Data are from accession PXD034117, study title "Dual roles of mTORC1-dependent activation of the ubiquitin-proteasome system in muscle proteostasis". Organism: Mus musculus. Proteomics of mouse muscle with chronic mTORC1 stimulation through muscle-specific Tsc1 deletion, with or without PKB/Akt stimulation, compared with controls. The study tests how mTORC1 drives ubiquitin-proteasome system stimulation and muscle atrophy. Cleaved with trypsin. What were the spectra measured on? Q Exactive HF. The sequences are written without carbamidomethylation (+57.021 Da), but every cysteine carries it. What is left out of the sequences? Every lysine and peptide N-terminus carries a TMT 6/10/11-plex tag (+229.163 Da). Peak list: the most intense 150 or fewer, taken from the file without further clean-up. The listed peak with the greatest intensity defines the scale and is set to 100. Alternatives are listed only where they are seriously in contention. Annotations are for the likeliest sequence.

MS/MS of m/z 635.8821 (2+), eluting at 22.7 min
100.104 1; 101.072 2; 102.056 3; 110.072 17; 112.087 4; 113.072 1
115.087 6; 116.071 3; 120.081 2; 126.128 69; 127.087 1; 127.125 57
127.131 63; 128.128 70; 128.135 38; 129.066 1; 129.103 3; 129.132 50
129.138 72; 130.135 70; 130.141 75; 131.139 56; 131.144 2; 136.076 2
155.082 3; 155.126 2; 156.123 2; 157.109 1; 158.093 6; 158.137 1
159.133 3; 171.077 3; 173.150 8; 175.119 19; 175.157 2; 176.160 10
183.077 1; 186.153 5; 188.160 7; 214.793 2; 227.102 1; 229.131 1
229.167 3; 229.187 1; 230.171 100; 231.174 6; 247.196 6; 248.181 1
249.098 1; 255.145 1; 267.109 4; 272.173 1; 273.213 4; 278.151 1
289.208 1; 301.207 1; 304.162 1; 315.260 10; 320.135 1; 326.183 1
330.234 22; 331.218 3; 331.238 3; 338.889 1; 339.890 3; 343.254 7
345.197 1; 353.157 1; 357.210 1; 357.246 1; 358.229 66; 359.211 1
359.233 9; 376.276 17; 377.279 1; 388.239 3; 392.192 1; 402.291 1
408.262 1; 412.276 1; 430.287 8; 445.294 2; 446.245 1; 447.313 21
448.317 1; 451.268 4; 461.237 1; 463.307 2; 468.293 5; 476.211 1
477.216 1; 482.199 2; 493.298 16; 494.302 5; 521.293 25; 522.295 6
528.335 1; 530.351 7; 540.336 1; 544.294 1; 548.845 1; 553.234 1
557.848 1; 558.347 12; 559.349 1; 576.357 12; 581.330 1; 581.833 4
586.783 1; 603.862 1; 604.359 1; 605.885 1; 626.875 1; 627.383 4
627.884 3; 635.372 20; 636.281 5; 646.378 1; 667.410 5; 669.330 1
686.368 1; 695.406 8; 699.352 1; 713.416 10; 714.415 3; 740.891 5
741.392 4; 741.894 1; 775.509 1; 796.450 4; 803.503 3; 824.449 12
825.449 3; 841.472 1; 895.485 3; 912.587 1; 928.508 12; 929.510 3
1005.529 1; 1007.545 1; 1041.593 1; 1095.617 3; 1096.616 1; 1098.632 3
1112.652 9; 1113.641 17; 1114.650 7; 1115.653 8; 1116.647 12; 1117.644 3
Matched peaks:
101.072  immonium Q
102.056  immonium E
110.072  immonium H
126.128  tag reporter
127.125  tag reporter
127.131  tag reporter
128.128  tag reporter
128.135  tag reporter
129.132  tag reporter
129.138  tag reporter
130.135  tag reporter
130.141  tag reporter
131.139  tag reporter
131.144  tag reporter
230.171  cleaved tag
231.174  cleaved tag iso1
315.260  a1
343.254  b1
353.157  int(SQH)
357.210  y4^2
376.276  y1
377.279  y1 iso1
402.291  a2
412.276  b2-18
430.287  b2
447.313  y2
448.317  y2 iso1
482.199  int(SQHE)
530.351  a3
540.336  b3-18
558.347  b3
559.349  b3 iso1
576.357  y3
626.875  precursor-18^2
667.410  a4
695.406  b4
713.416  y4
714.415  y4 iso1
796.450  a5
824.449  b5
825.449  b5 iso1
841.472  y5
895.485  b6
928.508  y6
929.510  y6 iso1
Top candidate: ISQHEAK (high, 99%)
Chemical formula: C50[13C]8H97N13[15N]2O16
Share of listed intensity explained: 67%
Backbone bonds with an ion: 6 of 6
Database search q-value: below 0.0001
Order taken from the database: none